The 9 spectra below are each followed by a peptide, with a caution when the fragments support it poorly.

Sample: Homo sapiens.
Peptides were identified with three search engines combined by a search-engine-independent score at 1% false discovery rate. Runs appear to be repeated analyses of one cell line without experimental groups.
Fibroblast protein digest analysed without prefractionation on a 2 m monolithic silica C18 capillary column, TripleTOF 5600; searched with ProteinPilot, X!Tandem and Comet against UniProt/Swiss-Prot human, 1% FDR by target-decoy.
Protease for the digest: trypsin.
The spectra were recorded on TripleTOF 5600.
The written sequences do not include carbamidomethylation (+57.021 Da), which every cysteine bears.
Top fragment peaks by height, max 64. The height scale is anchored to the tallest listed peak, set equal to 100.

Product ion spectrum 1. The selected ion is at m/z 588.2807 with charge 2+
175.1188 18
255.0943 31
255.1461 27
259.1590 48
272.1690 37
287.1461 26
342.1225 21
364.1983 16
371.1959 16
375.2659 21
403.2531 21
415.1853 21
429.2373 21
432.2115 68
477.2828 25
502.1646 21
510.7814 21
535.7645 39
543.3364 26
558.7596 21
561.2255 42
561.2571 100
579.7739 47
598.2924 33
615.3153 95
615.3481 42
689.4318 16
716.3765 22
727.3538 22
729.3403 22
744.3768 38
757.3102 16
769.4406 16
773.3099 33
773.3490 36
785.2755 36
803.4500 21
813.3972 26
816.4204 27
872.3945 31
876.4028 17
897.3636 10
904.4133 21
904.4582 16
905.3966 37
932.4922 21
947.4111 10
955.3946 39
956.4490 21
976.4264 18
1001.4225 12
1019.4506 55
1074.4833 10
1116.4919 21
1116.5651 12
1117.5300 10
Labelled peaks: 615.32 (b5) | 1019.45 (y8) | 579.77 (parent-NH3^2+) | 744.38 (b6) | 272.17 (y2) | 598.29 (b5-NH3) | 773.31 (y6) | 872.39 (y7) | 255.15 (y2-NH3) | 287.15 (b2-NH3) | 727.35 (b6-NH3) | 716.38 (a6) | 403.25 (b3) | 904.41 (b7) | 175.12 (y1) | 876.40 (a7)
Proposed peptide: RFVPDECPR
Est. probability: 99%
Theoretical neutral mass: 1174.5553 Da; Bond coverage: 7 of 8; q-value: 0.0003

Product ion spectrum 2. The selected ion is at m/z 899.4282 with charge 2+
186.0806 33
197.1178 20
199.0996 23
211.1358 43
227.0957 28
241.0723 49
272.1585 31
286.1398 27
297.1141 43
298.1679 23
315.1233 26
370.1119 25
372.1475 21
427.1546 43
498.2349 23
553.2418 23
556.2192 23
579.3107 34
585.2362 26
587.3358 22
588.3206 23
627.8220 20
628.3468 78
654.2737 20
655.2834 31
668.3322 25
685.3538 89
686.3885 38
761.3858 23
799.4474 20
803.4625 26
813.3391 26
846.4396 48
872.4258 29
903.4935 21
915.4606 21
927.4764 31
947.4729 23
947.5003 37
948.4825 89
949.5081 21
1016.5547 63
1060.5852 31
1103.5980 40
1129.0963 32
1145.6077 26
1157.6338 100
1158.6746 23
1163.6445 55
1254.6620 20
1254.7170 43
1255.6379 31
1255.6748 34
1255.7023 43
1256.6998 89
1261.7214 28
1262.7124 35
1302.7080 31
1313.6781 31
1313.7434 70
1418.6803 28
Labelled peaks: 872.43 (b7) | 585.24 (y4) | 813.34 (y6)
Proposed peptide: HLESYEILLDCYDK
Est. probability: 60%

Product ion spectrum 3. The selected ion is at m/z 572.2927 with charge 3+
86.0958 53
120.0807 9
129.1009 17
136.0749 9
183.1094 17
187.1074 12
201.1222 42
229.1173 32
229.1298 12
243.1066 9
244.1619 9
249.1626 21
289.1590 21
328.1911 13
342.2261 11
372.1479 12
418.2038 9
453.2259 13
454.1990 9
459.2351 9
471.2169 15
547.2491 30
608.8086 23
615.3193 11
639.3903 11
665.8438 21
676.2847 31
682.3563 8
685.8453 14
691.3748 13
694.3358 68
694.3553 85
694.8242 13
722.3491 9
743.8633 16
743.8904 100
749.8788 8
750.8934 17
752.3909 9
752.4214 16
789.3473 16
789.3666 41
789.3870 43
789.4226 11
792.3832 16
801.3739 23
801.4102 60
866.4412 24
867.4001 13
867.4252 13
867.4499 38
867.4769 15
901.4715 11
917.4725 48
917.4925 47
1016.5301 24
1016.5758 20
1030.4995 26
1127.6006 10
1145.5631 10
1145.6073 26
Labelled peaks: 743.89 (y13^2+) | 694.34 (y12^2+) | 86.10 (imm(L/I)) | 917.47 (y7) | 201.12 (a2) | 789.37 (y6) | 229.12 (b2) | 676.28 (y5) | 547.25 (y4) | 1016.53 (y8) | 801.37 (y14^2+) | 608.81 (y10^2+) | 289.16 (y2) | 665.84 (y11^2+) | 792.38 (y14-H2O^2+) | 328.19 (b3) | 372.15 (internal GNAE) | 1145.56 (y9) | 243.11 (internal GNA) | 418.20 (y3) | 459.24 (y7^2+)
Proposed peptide: LDVGNAEVKLEEENR
Est. probability: 99%
Theoretical neutral mass: 1713.8533 Da; Bond coverage: 13 of 14; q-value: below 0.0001

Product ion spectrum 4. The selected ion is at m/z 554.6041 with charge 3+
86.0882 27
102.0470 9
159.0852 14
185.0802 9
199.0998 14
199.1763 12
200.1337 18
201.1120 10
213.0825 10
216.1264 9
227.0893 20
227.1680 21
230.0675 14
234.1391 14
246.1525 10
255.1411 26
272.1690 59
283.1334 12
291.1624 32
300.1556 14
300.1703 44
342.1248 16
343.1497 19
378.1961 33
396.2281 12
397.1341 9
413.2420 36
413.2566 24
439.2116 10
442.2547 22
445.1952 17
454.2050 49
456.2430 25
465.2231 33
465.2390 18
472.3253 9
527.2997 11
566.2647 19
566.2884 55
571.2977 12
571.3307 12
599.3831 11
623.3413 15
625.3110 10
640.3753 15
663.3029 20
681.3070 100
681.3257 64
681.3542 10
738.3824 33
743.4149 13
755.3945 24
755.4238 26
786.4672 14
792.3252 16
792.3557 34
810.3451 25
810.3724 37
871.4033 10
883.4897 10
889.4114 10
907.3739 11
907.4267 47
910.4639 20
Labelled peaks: 681.31 (y7) | 566.29 (y6) | 454.21 (y9^2+) | 300.17 (b2) | 465.22 (y5) | 378.20 (y4) | 738.38 (b6-NH3) | 291.16 (y3) | 456.24 (internal LLND) | 810.35 (y8) | 755.39 (b6) | 413.26 (b3) | 663.30 (y7-H2O) | 445.20 (y9-H2O^2+) | 792.33 (y8-H2O) | 640.38 (b5)
Proposed peptide: WLLLNDPEDTSSGSK
Est. probability: 99%
Theoretical neutral mass: 1660.7944 Da; Bond coverage: 10 of 14; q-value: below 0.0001

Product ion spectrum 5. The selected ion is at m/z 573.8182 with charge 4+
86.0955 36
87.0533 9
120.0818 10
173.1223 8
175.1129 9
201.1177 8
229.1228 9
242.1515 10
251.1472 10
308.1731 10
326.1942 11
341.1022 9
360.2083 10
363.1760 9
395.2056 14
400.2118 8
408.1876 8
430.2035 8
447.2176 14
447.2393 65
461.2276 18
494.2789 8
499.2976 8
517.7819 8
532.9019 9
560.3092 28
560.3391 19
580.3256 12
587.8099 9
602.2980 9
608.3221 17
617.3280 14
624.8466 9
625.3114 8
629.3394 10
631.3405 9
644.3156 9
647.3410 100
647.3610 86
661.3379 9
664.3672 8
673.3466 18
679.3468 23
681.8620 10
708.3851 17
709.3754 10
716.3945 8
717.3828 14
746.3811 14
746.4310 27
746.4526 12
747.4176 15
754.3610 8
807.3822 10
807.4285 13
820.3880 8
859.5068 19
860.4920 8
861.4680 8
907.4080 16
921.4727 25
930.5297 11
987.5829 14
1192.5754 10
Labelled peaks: 647.34 (y6) | 447.24 (y4) | 86.10 (imm(L/I)) | 560.31 (y5) | 679.35 (b8) | 859.51 (y8) | 461.23 (b10^2+) | 673.35 (b15-NH3^2+) | 708.39 (b16-H2O^2+) | 608.32 (b7) | 717.38 (b16^2+) | 395.21 (b4) | 580.33 (a7) | 930.53 (y9) | 681.86 (b15^2+) | 242.15 (internal ALG) | 629.34 (y6-H2O) | 251.15 (b2) | 308.17 (b3) | 587.81 (b13-H2O^2+) | 661.34 (b8-H2O) | 494.28 (b5) | 430.20 (y4-NH3) | 517.78 (b11^2+)
Proposed peptide: LHGSVGGAQNLSALGALVSLSNAR
Est. probability: 99%
Theoretical neutral mass: 2291.2346 Da; Bond coverage: 13 of 23; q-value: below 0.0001

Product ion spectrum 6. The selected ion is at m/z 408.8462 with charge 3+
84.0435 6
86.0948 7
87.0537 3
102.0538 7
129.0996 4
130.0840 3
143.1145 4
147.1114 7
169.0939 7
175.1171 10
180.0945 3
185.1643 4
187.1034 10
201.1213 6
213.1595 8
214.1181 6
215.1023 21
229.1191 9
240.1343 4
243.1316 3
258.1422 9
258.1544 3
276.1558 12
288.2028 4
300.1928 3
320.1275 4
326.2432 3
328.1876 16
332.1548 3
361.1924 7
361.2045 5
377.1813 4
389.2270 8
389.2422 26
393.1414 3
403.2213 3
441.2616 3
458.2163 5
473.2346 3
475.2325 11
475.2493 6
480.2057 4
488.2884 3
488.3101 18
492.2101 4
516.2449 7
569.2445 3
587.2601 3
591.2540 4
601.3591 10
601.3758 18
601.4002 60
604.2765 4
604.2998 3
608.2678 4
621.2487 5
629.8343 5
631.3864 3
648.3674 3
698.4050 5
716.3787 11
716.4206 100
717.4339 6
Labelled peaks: 175.12 (y1) | 102.05 (imm(E)) | 361.19 (y2) | 475.25 (y3) | 214.12 (b2) | 84.04 (imm(E-H2O)) | 621.25 (b5) | 458.22 (y3-NH3) | 492.21 (b4) | 604.28 (y4) | 377.18 (b3) | 587.26 (y4-NH3) | 87.05 (imm(N))
Proposed peptide: VNYDEENWR
Est. probability: 90%
Theoretical neutral mass: 1223.5207 Da; Bond coverage: 7 of 8; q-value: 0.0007

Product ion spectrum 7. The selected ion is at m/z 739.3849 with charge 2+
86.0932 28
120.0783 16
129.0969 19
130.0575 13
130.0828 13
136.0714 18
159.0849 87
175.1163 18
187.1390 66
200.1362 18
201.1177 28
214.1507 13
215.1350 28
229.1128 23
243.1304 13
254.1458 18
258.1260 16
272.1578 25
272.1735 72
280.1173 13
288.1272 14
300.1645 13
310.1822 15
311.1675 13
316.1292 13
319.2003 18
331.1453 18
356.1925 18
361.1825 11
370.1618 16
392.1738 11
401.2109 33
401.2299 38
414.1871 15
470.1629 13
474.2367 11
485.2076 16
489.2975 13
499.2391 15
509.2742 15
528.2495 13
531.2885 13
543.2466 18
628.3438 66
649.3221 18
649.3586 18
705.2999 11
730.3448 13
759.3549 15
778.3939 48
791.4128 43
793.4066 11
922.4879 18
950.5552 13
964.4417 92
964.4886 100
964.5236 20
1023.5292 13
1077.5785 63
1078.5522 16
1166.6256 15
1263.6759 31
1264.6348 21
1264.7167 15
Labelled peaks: 964.44 (y8) | 187.14 (a2) | 401.21 (b3) | 86.09 (imm(L/I)) | 201.12 (y2-NH3) | 215.14 (b2) | 200.14 (y2-H2O) | 649.32 (y6) | 489.30 (y5) | 130.08 (y1-NH3)
Proposed peptide: TLWIWECGITAK
Est. probability: 90%
Theoretical neutral mass: 1476.7435 Da; Bond coverage: 5 of 11; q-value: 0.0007

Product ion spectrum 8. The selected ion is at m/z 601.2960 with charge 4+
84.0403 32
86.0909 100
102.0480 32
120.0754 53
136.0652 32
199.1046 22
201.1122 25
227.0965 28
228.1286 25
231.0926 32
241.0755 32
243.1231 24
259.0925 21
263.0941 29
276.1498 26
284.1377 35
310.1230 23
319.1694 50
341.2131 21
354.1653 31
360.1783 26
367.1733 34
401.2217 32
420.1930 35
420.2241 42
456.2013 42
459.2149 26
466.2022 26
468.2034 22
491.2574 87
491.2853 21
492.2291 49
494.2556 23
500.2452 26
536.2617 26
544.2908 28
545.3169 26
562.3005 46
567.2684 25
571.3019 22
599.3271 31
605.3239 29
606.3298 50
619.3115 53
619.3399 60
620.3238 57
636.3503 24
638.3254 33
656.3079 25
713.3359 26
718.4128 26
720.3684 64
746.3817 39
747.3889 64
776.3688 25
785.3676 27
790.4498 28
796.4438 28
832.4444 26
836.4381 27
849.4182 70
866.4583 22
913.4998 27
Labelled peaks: 491.26 (y5) | 849.42 (y9) | 720.37 (y8) | 619.31 (y7) | 319.17 (y3) | 562.30 (y6) | 420.22 (y4) | 544.29 (y6-H2O) | 656.31 (internal PWGDSL) | 866.46 (b9) | 341.21 (b4)
Proposed peptide: AGVLEELGPWGDSLEETGAATGSR
Est. probability: 90%
Theoretical neutral mass: 2401.1397 Da; Bond coverage: 9 of 23; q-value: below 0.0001

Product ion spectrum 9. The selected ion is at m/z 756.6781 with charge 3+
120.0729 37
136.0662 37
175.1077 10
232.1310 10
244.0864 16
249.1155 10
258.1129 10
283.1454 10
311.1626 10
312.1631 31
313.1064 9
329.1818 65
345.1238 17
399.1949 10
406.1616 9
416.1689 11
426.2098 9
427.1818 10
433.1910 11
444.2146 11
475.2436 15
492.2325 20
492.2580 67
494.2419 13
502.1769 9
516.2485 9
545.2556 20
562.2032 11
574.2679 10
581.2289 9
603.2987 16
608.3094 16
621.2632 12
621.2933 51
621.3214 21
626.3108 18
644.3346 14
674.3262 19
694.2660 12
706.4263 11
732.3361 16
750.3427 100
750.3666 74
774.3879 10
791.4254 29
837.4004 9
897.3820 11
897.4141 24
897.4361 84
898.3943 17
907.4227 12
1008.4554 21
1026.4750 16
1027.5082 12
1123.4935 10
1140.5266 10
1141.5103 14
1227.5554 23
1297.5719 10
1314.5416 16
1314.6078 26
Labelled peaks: 750.34 (y6) | 492.26 (y4) | 329.18 (b3) | 621.29 (y5) | 312.16 (y3-NH3) | 897.41 (y7) | 1008.46 (y8-H2O) | 626.31 (b6-H2O) | 732.34 (y6-H2O) | 1314.54 (y11) | 603.30 (y5-H2O) | 644.33 (b6) | 444.21 (b4) | 427.18 (b4-NH3) | 406.16 (internal EFE)
Proposed peptide: VTQDSLFYSSNEFEEYPGR
Est. probability: 90%
Theoretical neutral mass: 2267.0019 Da; Bond coverage: 8 of 18; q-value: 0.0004